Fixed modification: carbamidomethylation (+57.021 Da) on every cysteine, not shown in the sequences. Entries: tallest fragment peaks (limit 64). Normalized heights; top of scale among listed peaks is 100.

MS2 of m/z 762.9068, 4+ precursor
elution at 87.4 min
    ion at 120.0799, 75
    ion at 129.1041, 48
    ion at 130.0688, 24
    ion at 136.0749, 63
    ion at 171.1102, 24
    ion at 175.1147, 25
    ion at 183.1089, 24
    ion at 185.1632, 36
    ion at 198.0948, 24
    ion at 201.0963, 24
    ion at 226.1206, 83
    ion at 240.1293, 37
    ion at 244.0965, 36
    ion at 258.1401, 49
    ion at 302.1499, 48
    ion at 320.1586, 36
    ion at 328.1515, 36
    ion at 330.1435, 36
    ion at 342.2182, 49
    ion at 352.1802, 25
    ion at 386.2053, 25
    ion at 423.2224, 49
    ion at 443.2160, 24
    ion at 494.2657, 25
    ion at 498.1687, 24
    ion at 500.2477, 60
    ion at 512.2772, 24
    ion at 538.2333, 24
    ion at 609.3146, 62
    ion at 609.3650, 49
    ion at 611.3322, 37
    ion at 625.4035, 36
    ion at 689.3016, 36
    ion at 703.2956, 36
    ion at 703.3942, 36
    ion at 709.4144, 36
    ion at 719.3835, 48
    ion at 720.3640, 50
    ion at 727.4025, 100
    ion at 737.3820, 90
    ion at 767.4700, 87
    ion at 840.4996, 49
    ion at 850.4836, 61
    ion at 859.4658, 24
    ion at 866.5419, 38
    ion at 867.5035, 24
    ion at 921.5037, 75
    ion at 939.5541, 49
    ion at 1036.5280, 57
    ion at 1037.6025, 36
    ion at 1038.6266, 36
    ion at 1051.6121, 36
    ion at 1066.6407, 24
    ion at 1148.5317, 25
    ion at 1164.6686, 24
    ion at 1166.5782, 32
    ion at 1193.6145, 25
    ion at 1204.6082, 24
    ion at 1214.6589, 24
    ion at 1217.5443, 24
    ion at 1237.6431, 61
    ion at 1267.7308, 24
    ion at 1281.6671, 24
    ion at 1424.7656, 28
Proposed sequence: ATAAANKVLVVNNLAFTANEDALQSVFEK, probability 90%
Elemental formula: C135H218N36O44 | Calculated mass: 3047.5928 Da | Error: +1.7 ppm | Explained intensity: 45% | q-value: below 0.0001 | Neutral mass: 3047.598 Da
Matched peaks: {"imm F": 120.08, "y(2)-NH3++": 130.07, "b(3)-H2O+": 226.12, "y(2)-H2O+": 258.14, "int AFT-H2O": 302.15, "int AFT": 320.16, "b(5)+": 386.21, "y(3)+": 423.22, "b(6)+": 500.25, "y(5)+": 609.31, "y(6)-H2O+": 719.38, "y(6)-NH3+": 720.36, "b(8)+": 727.40, "y(6)+": 737.38, "b(9)+": 840.50, "y(7)+": 850.48, "y(8)+": 921.50, "b(10)+": 939.55, "y(9)+": 1036.53, "b(11)+": 1038.63, "y(10)-NH3+": 1148.53}

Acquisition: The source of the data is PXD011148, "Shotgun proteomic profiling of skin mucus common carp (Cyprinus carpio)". Material from Cyprinus carpio was analysed. Sample details: material: skin mucus; treatment: Ichthyophthirius multifiliis exposure by cohabitation; time: 9 days post-exposure; group: exposed 9 days. The protease here was trypsin. Measurements were performed with TripleTOF 5600 as the instrument.